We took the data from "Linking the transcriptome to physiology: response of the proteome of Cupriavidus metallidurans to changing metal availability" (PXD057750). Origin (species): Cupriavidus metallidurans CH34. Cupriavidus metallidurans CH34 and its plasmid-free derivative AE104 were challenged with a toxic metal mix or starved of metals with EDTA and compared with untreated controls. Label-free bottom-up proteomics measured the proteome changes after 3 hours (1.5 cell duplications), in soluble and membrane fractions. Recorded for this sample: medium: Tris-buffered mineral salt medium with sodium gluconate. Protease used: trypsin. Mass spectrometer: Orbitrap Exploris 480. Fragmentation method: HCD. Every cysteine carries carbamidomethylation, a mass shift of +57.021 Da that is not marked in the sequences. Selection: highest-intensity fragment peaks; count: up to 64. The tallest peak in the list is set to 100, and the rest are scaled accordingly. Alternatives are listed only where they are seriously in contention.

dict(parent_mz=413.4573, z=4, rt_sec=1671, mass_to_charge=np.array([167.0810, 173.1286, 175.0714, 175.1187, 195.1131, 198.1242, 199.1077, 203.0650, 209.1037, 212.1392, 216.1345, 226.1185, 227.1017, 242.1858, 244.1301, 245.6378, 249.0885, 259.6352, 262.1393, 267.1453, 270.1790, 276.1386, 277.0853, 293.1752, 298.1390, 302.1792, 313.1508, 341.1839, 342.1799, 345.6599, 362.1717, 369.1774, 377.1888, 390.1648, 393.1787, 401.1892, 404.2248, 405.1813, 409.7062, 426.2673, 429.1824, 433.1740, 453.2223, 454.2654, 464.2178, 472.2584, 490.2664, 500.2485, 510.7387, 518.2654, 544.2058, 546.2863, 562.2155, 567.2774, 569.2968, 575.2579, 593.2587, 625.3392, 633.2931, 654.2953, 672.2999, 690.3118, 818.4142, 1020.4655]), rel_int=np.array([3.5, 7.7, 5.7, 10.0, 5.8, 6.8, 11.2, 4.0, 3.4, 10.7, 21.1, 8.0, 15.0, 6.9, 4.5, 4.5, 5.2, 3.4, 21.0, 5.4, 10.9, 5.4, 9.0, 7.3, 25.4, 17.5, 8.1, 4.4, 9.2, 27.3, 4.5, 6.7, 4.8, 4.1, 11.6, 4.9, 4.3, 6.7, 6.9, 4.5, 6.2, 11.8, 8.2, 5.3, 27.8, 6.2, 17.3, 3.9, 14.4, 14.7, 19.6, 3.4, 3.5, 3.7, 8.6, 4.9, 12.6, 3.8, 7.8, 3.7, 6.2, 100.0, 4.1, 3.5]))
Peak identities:
262.1393  y2
393.1787  y3
464.2178  y4
593.2587  y5
690.3118  y6
345.6599  y6²⁺
818.4142  y7
409.7062  y7²⁺
453.2223  y8²⁺
1020.4655  y9
510.7387  y9²⁺
567.2774  y10²⁺
242.1858  b2
195.1131  b3²⁺
518.2654  b4
259.6352  b4²⁺
244.1301  y2-H2O
672.2999  y6-H2O
401.1892  y7-NH3²⁺
454.2654  b4-CH4SO
500.2485  b4-H2O
490.2664  a4
175.0714  DS-CO internal
198.1242  SK-H2O internal
199.1077  PE-CO internal
203.0650  DS internal
216.1345  SK internal
227.1017  PE internal
249.0885  M[Oxidation]E-CO internal
276.1386  KM[Oxidation] internal
277.0853  M[Oxidation]E internal
298.1390  PEA internal
405.1813  KM[Oxidation]E internal
429.1824  PEAM internal
544.2058  PEAMD internal
Best hit: IKM[Oxidation]EIDSKPEAMDK (confidence 0.99)
Theoretical neutral mass: 1649.8004 Da
Share of listed intensity explained: 70%
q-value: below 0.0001
Protein's organism: Cupriavidus metallidurans
Precursor neutral mass: 1649.800 Da
Residues whose order the peaks leave open: I1-K2, D13-K14